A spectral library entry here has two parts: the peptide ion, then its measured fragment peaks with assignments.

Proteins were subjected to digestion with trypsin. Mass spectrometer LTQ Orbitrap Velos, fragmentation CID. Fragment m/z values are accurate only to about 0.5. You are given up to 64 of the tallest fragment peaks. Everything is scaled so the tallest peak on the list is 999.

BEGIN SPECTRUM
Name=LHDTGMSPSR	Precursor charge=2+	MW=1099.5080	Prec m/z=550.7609
#1 166.05|11
#2 178.12|20
#3 190.22|24
#4 223.04|27
#5 234.09|79
#6 235.10|13
#7 251.12|344 b2
#8 252.22|44
#9 348.27|30 b3-H2O
#10 359.32|59 y3
#11 366.20|116 b3
#12 367.31|25 b3 isotope
#13 446.24|98 y4
#14 447.26|17 y4 isotope
#15 449.28|20 b4-H2O
#16 467.28|74 b4
#17 468.38|12 b4 isotope
#18 485.39|76
#19 490.56|14
#20 492.30|15
#21 493.41|13
#22 494.39|541 y9 2+
#23 499.49|65
#24 502.35|17
#25 505.34|17
#26 506.52|12
#27 508.10|12
#28 515.33|14
#29 516.51|19
#30 518.47|17
#31 519.80|30
#32 521.09|11
#33 522.23|42
#34 523.27|22
#35 524.35|64 b5
#36 527.11|19
#37 528.10|35
#38 528.99|31
#39 530.14|13
#40 532.48|114
#41 533.44|768
#42 534.30|55
#43 538.56|31
#44 539.38|29
#45 540.58|27
#46 541.93|689 precursor-H2O 2+
#47 542.84|25
#48 577.31|50 y5
#49 578.33|12 y5 isotope
#50 634.35|150 y6
#51 635.36|33 y6 isotope
#52 637.38|13
#53 655.32|80 b6
#54 656.45|21 b6 isotope
#55 717.48|19
#56 724.46|21 b7-H2O
#57 735.43|270 y7
#58 736.42|84 y7 isotope
#59 742.40|59 b7
#60 743.52|18 b7 isotope
#61 832.42|48 y8-H2O
#62 833.46|32
#63 850.48|999 y8
#64 851.46|321 y8 isotope
END SPECTRUM
Match confidence: very strong, 99%

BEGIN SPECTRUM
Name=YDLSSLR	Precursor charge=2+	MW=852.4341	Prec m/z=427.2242
#1 135.98|55
#2 175.08|16
#3 207.04|24
#4 233.05|77
#5 234.09|10
#6 251.08|157 a2
#7 252.07|11
#8 267.12|12
#9 269.16|15
#10 279.02|530 b2
#11 280.09|26
#12 281.09|15
#13 283.13|12
#14 288.17|48 y2
#15 295.11|17
#16 301.18|11
#17 309.02|11
#18 313.12|10
#19 323.16|22
#20 324.27|29
#21 325.21|43
#22 339.11|42
#23 348.99|21
#24 355.06|21
#25 363.25|18
#26 364.17|23 a3
#27 365.19|40
#28 366.54|39
#29 367.23|55
#30 368.14|18
#31 369.13|39
#32 373.23|10
#33 375.22|187 y3
#34 376.21|10 y3 isotope
#35 379.20|12
#36 380.44|24
#37 381.16|41
#38 383.13|14
#39 385.20|12
#40 390.45|11
#41 391.23|51
#42 392.18|172 b3
#43 399.11|13
#44 400.25|24
#45 408.20|28
#46 409.18|293
#47 410.30|18
#48 415.32|14
#49 418.29|442 precursor-H2O 2+
#50 419.28|11
#51 433.28|17
#52 444.24|11
#53 461.24|58 b4-H2O
#54 462.25|505 y4
#55 463.27|37 y4 isotope
#56 472.31|19
#57 473.35|22
#58 479.19|49 b4
#59 517.25|15
#60 557.36|11
#61 575.34|999 y5
#62 576.34|92 y5 isotope
#63 690.39|117 y6
#64 691.41|17 y6 isotope
END SPECTRUM
Match confidence: strong, 85%
Also possible: YDLSSIR (very weak, 10%)